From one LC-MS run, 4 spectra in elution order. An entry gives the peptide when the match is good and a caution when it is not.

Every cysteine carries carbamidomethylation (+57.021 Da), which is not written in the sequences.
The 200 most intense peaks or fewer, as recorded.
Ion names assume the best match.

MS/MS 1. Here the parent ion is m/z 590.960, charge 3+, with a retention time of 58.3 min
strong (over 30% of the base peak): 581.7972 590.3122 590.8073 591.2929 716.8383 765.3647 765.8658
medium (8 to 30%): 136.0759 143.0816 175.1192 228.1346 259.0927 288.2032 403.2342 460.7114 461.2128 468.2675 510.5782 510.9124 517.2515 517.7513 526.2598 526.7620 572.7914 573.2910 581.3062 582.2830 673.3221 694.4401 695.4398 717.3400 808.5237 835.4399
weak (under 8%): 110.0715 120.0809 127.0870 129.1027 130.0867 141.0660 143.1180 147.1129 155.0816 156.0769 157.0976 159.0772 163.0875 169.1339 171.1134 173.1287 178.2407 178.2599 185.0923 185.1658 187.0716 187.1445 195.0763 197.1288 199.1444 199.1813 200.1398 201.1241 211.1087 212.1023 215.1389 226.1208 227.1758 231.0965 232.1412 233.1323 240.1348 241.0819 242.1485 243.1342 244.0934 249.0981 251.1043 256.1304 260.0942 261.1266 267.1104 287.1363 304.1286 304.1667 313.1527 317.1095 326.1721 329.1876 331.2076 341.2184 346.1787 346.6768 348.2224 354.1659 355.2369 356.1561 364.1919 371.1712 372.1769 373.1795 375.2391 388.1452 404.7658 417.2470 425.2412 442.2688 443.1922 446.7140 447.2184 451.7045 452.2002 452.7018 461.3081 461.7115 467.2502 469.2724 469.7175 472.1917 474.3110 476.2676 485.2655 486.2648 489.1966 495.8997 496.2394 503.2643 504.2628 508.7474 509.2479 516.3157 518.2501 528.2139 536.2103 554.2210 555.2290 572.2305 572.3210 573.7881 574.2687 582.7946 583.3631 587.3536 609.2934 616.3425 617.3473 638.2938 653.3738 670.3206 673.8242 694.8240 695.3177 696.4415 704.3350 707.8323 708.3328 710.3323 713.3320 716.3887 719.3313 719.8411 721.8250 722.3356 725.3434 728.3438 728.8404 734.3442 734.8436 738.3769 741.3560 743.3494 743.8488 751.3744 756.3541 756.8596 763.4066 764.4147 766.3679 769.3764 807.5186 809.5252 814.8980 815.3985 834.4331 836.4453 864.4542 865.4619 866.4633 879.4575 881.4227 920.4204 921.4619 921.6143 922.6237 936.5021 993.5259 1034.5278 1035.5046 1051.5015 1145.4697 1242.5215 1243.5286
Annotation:
175.1192 y1 +R
288.2032 y2 +L
417.2470 y3 +E
516.3157 y4 +V
587.3536 y5 +A
738.3769 y6 +E[Cation:Na]
609.2934 y11++
673.3221 y13++ +GA
716.8383 y14++ +S
765.3647 y15++ +P
510.5782 y15+++
814.8980 y16++ +V
143.0816 b2 +AA
242.1485 b3 +V
707.8323 y14-H2O++
756.3541 y15-H2O++
313.1527 internal-PSGA
136.0759 imm Y
510.9124 y15+++ M+1
673.8242 y13++ M+1
708.3328 y14-H2O++ M+1
717.3400 y14++ M+1
756.8596 y15-H2O++ M+1
765.8658 y15++ M+1
766.3679 y15++ M+2
815.3985 y16++ M+1
Possible peptides:
#1 AAVPSGASTGAYEAVELR plus a sodium ion in place of a proton (+21.982 Da), site not determined | low, 40%
#2 something unlisted | low, 60%

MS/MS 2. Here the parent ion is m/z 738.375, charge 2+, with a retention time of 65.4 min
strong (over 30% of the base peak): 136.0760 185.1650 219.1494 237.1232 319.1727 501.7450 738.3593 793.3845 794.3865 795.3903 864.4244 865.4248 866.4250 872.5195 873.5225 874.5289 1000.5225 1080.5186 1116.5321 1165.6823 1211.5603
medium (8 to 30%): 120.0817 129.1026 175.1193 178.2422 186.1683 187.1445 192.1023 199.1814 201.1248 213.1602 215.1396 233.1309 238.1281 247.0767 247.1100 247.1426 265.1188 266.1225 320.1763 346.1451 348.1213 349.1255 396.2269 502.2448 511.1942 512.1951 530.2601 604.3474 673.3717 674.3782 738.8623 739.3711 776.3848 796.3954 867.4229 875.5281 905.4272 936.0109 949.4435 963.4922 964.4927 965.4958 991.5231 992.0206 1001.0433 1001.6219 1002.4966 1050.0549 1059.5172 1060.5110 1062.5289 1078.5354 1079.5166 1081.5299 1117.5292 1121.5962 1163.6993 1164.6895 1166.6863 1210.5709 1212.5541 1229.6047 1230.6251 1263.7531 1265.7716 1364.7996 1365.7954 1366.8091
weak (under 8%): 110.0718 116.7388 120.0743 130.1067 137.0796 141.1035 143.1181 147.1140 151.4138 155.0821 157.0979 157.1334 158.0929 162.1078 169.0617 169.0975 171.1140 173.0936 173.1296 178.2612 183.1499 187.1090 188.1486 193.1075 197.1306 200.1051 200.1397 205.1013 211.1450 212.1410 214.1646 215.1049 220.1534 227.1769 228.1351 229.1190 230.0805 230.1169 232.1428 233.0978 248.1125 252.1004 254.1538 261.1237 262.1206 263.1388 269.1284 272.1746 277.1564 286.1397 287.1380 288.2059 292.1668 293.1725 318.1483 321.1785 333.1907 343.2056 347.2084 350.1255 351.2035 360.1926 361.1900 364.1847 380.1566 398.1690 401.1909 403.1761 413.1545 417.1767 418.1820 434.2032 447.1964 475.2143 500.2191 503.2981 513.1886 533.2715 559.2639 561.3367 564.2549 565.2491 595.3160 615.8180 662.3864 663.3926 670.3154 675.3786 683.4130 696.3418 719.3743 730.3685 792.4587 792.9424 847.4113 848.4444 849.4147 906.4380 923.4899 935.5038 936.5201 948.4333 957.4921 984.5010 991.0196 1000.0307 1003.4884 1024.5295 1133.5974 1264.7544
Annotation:
175.1193 y1 +R
232.1428 y2 +G
333.1907 y3 +T
503.2981 y5 +GL
604.3474 y6 +T
719.3743 y7 +D
360.1926 y7++
776.3848 y8 +G
905.4272 y9 +Q[Deamidated]
1002.4966 y10 +P
501.7450 y10++
1059.5172 y11 +G
530.2601 y11++
1116.5321 y12 +G
1229.6047 y13 +I
247.1426 b2 +FV
158.0929 y1-NH3
219.1494 a2
120.0817 imm F
220.1534 a2 M+1
502.2448 y10++ M+1
906.4380 y9 M+1
1117.5292 y12 M+1
Possible peptides:
#1 FVIGGPQ[Deamidated]GDTGLTGR | high, 99%

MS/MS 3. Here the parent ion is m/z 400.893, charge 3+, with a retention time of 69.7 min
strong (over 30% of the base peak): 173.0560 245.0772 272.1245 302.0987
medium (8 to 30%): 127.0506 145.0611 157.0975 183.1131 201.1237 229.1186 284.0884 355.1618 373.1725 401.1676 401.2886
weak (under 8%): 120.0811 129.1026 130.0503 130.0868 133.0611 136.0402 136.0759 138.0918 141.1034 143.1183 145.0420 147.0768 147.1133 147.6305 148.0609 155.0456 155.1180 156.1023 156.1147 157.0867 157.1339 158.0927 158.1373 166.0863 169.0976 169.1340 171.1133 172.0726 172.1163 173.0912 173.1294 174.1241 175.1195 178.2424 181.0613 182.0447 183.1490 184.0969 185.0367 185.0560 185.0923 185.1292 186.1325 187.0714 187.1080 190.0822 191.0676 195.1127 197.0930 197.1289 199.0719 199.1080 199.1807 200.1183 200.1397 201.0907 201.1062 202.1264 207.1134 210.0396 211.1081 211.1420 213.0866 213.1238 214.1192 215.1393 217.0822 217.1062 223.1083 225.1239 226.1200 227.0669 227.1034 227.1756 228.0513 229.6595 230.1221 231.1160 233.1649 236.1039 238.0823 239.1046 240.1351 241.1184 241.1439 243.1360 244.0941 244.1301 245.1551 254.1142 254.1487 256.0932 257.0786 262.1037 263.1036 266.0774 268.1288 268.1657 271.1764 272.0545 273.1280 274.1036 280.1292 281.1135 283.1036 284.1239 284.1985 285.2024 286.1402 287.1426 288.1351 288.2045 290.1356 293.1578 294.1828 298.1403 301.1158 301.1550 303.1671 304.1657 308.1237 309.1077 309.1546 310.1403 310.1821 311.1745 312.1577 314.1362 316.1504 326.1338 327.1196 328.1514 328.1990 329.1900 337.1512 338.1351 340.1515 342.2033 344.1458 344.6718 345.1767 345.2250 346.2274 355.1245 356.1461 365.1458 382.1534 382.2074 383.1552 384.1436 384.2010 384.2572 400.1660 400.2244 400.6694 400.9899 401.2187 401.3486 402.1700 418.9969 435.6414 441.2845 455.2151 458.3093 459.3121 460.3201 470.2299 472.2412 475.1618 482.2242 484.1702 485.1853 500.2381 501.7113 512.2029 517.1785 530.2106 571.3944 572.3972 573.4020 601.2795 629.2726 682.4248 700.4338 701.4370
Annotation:
175.1195 y1 +R
288.2045 y2 +L
345.2250 y3 +G
458.3093 y4 +I
229.6595 y4++
571.3944 y5 +I
700.4338 y6 +E
157.0975 b2 +VG
272.1245 b3 +D
500.2381 b5 +EV
629.2726 b6 +E
158.0927 y1-NH3
271.1764 y2-NH3
328.1990 y3-NH3
441.2845 y4-NH3
682.4248 y6-H2O
254.1142 b3-H2O
383.1552 b4-H2O
482.2242 b5-H2O
129.1026 a2
244.1301 a3
472.2412 a5
601.2795 a6
284.0884 internal-GDE-H2O
284.1985 internal-IIG
302.0987 internal-GDE
326.1338 internal-DEV-H2O
342.2033 internal-VEI
344.1458 internal-DEV
401.1676 internal-GDEV
273.1280 b3 M+1
346.2274 y3 M+1
459.3121 y4 M+1
460.3201 y4 M+2
572.3972 y5 M+1
573.4020 y5 M+2
701.4370 y6 M+1
Possible peptides:
#1 VGDEVEIIGLR as its M+1 isotope | high, 99%

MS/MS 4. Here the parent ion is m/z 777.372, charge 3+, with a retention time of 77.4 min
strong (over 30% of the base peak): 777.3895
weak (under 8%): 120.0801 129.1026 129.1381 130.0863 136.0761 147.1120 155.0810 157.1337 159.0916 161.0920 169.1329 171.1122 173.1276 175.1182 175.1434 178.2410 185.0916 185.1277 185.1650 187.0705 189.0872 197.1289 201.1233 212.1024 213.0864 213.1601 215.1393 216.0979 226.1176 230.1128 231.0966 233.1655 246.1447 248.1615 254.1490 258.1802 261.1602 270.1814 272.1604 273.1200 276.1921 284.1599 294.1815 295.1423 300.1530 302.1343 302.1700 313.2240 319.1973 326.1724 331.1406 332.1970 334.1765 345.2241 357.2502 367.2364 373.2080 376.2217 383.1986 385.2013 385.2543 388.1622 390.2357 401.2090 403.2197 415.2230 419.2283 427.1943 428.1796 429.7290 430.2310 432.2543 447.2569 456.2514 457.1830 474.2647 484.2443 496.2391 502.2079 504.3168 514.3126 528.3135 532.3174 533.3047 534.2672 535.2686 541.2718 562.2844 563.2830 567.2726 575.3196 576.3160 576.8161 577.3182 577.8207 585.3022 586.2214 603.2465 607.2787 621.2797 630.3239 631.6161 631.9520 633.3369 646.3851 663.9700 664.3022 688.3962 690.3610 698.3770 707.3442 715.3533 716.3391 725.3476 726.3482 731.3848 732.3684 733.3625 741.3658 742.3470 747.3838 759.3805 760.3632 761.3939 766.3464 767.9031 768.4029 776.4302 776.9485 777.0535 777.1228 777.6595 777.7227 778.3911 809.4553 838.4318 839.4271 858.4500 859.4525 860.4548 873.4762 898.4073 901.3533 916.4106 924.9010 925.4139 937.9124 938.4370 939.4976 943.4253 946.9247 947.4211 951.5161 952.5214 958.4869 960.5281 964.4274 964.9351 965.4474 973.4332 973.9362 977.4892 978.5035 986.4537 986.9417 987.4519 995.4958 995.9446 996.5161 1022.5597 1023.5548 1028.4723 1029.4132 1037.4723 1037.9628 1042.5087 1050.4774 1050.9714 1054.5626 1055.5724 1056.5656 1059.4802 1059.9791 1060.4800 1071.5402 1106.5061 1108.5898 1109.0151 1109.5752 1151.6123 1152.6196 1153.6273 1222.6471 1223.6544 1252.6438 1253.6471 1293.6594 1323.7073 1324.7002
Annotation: none made
Possible peptides: not identified

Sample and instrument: Organism: Moorella thermoacetica ATCC 39073. The sample: strain: ATCC 39073. Cleavage enzyme: trypsin. Peptides were fragmented with HCD and the spectra were recorded on Orbitrap Fusion Lumos.